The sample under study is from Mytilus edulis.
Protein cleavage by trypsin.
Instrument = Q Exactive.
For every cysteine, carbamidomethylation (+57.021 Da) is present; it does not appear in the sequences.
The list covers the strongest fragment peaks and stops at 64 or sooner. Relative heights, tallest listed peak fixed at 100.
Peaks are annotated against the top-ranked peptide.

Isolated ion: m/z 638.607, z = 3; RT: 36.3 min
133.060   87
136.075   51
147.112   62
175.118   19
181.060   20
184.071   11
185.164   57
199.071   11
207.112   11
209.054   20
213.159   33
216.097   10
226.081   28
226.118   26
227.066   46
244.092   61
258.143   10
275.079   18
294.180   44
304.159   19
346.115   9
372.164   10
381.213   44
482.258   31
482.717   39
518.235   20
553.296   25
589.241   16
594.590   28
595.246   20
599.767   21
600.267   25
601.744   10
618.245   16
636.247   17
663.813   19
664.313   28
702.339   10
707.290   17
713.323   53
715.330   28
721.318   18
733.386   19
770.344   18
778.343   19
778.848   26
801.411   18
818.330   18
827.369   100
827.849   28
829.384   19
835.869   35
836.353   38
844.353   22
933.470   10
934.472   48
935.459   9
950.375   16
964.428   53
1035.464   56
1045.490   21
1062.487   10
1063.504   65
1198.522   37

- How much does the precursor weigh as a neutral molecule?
  1912.799 Da, calculated as (m/z − 1.00728) × 3.

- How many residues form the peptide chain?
  It contains 16 residues.

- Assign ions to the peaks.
  147.11 y1 +K | 294.18 y2 +F | 381.21 y3 +S | 482.26 y4 +T | 553.30 y5 +A | 713.32 y6 +C | 827.37 y7 +N | 964.43 y8 +H | 482.72 y8^2 | 1035.46 y9 +A | 518.24 y9^2 | 1198.52 y10 +Y | 599.77 y10^2 | 663.81 y11^2 +K | 721.32 y12^2 +D | 778.34 y13^2 +N | 835.87 y14^2 +D | 600.27 y15^3 +Q | 244.09 b2 +DQ | 950.38 b8 | 226.08 b2-H2O | 227.07 b2-NH3 | 216.10 a2 | 275.08 internal NC | 346.12 internal NCA | 372.16 internal YAH | 136.08 imm Y | 664.31 y11^2 isotope | 778.85 y13^2 isotope

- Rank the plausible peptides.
  DQDNDKYAHNCATSFK
ID confidence: 99%
Close rivals: -